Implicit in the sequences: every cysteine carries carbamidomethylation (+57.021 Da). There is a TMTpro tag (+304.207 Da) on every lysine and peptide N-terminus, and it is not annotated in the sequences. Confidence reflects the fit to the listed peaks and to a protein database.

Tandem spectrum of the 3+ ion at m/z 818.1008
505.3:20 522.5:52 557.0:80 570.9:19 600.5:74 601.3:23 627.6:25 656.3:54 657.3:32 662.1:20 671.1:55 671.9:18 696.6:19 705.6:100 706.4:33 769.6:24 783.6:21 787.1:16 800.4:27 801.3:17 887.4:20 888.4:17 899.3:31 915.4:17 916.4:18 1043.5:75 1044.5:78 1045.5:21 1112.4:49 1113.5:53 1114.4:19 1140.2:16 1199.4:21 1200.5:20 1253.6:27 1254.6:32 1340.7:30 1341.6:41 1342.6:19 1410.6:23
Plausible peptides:
  LSPQGQQPLSPQSGSPQQQR	very strong, 99%
Formula: C97[13C]7H171N31[15N]2O35
Calculated mass: 2451.2791 Da
Mass error: +0.6 ppm
Intensity explained: 59%
Bond coverage: 9 of 19
Source protein: Synapsin-3 (SYN3, O14994)
Location: 461-480
Identified fragments: 705.6 y13^2; 557.0 y10^2; 1043.5 b7; 600.5 y11^2; 671.1 b10^2; 656.3 y5; 1112.4 y10; 899.3 b15^2; 1340.7 b10; 1253.6 b9; 800.4 y7; 769.6 y14^2; 783.6 b12^2; 1199.4 y11; 662.1 b10-H2O^2; 505.3 b2; 1200.5 y11 13C; 887.4 y8; 570.9 b8^2; 801.3 y7 13C; 915.4 b6

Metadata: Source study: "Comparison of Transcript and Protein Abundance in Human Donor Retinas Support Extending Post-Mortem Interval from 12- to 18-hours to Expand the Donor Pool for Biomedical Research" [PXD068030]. Species sampled: Homo sapiens. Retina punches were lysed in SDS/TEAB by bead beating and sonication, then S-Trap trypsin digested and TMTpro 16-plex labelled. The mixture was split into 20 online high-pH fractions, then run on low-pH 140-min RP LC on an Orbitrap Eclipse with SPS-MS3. Conditions of this sample: material: retina (macular punch inferior to fovea); mixed in multiplex: post-mortem interval 12 h and 18 h, 7 donors; fraction: high pH fraction 23% acetonitrile. Protease used: trypsin. Acquisition details: instrument Orbitrap Eclipse, fragmentation CID. Fragment tolerance: 0.5 m/z.